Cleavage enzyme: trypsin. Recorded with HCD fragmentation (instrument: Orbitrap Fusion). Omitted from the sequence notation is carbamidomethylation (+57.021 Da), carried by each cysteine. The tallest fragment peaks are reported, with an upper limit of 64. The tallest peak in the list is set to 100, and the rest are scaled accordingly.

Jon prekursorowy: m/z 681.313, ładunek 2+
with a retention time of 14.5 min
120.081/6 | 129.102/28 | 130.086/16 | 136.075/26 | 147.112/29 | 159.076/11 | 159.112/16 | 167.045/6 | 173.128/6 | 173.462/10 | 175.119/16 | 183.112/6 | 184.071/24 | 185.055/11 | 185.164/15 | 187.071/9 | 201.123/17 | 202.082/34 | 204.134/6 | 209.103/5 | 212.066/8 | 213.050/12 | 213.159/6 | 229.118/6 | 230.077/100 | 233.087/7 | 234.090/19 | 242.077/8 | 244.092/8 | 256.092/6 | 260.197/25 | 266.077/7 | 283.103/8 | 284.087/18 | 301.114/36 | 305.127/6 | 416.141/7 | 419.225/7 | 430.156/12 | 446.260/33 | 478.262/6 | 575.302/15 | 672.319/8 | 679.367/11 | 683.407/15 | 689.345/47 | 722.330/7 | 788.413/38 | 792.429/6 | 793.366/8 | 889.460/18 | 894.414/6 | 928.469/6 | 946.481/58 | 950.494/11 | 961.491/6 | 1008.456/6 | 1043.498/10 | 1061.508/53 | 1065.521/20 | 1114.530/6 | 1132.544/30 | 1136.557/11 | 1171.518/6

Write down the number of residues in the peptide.
It has 13 residues.

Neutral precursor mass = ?
From (m/z − 1.00728) × 2 we get 1360.611 Da.

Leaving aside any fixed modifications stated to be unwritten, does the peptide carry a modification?
No modification to report.

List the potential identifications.
NDADGTVNEGEIK 99%

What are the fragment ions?
147.112 y1 | 260.197 y2 | 446.260 y4 | 575.302 y5 | 689.345 y6 | 788.413 y7 | 889.460 y8 | 946.481 y9 | 1061.508 y10 | 1132.544 y11 | 230.077 b2 | 301.114 b3 | 416.141 b4 | 129.102 y1-H2O | 130.086 y1-NH3 | 928.469 y9-H2O | 1043.498 y10-H2O | 1114.530 y11-H2O | 212.066 b2-H2O | 213.050 b2-NH3 | 283.103 b3-H2O | 284.087 b3-NH3 | 202.082 a2 | 159.076 GT internal | 173.128 TV-CO internal | 183.112 TV-H2O internal | 187.071 DA internal | 201.123 TV internal | 244.092 NE internal | 430.156 NEGE internal

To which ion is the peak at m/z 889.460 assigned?
Peak m/z 889.460 -> y8: the last 8 residues (TVNEGEIK), charge 1+.

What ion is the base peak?
m/z 230.077, ion b2, the first 2 residues (ND), charge 1+.

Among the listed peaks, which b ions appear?
b2, b3 and b4.

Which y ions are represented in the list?
y1, y2, y4, y5, y6, y7, y8, y9, y10 and y11.